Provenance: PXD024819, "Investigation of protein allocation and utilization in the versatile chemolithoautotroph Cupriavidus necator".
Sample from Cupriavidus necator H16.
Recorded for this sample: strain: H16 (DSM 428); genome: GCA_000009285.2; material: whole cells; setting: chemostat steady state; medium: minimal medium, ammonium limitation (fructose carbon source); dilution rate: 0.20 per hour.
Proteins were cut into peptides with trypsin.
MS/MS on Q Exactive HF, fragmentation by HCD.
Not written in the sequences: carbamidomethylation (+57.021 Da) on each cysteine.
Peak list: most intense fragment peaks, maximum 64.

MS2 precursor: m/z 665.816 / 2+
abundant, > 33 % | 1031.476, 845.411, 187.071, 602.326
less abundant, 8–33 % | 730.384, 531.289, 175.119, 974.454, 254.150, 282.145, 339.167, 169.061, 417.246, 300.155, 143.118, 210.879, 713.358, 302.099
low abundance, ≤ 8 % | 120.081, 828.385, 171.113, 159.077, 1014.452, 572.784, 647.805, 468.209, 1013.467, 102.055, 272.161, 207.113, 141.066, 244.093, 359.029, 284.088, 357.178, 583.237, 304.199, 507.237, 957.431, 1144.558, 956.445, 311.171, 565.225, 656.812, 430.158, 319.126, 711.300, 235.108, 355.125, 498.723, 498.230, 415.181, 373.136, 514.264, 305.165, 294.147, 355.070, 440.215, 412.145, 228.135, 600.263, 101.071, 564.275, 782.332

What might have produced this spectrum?
- EGIGEDQANLER, probability 0.99

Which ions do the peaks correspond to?
101.071 immonium Q | 102.055 a1 | 143.118 int. GI-CO | 159.077 a2 | 169.061 b2-H2O | 171.113 int. GI | 175.119 y1 | 187.071 b2 | 228.135 int. NL | 244.093 int. DQ | 272.161 a3 | 282.145 b3-H2O | 284.088 int. GED-H2O | 300.155 b3 | 302.099 int. GED | 339.167 b4-H2O | 355.125 int. EDQ-H2O | 357.178 b4 | 373.136 int. EDQ | 415.181 int. IGED | 417.246 y3 | 430.158 int. GEDQ | 468.209 b5-H2O | 507.237 y9-H2O 2+ | 514.264 y4-NH3 | 531.289 y4 | 564.275 y10-NH3 2+ | 572.784 y10 2+ | 583.237 b6-H2O | 602.326 y5 | 656.812 precursor-H2O 2+ | 711.300 b7-H2O | 713.358 y6-NH3 | 730.384 y6 | 782.332 b8-H2O | 828.385 y7-NH3 | 845.411 y7 | 956.445 y8-H2O | 957.431 y8-NH3 | 974.454 y8 | 1013.467 y9-H2O | 1014.452 y9-NH3 | 1031.476 y9 | 1144.558 y10

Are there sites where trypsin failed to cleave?
The peptide contains none.

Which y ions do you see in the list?
y1, y3, y4, y5, y6, y7, y8, y9 and y10.

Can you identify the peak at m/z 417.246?
The m/z 417.246 peak is y3, meaning the last 3 residues (LER), charge 1+.